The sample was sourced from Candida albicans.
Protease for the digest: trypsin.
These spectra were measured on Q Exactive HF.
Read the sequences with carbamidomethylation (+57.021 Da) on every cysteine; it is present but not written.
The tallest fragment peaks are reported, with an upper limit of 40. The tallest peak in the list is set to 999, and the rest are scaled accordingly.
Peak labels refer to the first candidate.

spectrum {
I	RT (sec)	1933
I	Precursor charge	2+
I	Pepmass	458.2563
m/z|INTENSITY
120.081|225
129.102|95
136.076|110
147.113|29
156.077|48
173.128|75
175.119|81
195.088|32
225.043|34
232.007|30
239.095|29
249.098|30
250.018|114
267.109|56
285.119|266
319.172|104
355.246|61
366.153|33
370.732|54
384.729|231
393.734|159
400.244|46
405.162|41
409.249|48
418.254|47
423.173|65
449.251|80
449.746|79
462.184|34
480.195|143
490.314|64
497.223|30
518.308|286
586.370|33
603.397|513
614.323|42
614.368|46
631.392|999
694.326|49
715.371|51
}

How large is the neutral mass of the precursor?
914.498 Da, calculated as (m/z − 1.00728) × 2.

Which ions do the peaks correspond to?
y2 +HE = 285.12; b3 +RVV = 355.25; b4 +Y = 518.31; b5 +L = 631.39; b6++ +H = 384.73; y2-H2O = 267.11; b5-NH3 = 614.37; a4 = 490.31; a5 = 603.40; precursor-H2O++ = 449.25; precursor-NH3++ = 449.75; immonium Y = 136.08

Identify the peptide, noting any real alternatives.
RVVYLHE (confidence 95%)

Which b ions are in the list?
b3, b4, b5 and b6.

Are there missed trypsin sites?
1, C-terminal to R1.

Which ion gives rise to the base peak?
The peak at m/z 631.392 belongs to b5, i.e. the first 5 residues (RVVYL), charge 1+.